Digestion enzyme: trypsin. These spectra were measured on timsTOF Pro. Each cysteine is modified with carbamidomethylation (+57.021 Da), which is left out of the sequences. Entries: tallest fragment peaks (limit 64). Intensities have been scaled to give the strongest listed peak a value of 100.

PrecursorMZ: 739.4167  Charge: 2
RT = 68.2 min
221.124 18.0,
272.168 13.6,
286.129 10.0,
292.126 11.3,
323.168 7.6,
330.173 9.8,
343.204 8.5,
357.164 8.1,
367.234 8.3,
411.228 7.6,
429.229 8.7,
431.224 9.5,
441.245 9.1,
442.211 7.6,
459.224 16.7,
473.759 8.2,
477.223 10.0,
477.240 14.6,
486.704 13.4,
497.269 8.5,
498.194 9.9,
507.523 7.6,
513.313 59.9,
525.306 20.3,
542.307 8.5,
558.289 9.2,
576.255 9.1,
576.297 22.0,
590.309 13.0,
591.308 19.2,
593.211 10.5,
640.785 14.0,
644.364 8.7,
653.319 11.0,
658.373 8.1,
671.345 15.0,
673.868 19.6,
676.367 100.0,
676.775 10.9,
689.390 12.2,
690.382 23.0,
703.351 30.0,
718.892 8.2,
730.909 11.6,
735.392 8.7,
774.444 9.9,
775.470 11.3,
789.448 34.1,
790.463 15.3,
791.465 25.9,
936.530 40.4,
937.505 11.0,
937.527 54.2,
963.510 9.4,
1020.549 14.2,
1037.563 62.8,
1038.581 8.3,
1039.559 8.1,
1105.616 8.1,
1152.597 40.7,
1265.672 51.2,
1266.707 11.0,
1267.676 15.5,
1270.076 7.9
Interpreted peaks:
272.168  y2
292.126  internal YQ
429.229  internal VLDT
513.313  y4
542.307  b5
673.868  y11-H2O²⁺
676.367  y5
689.390  b6
730.909  precursor-NH3²⁺
789.448  y6
936.530  y7
1020.549  y8-NH3
1037.563  y8
1152.597  y9
1265.672  y10
Sequence: IVLDTFIYQIPR
Certainty: high
Next best: none in contention
PTMs: none; Elemental formula: C71H112N16O18; Theoretical neutral mass: 1476.8341 Da; Intensity explained: 44%; Bonds covered: 8 of 11; Measured neutral mass: 1476.819 Da; Residues the ladder does not order: I1-V2, Q9-I10, P11-R12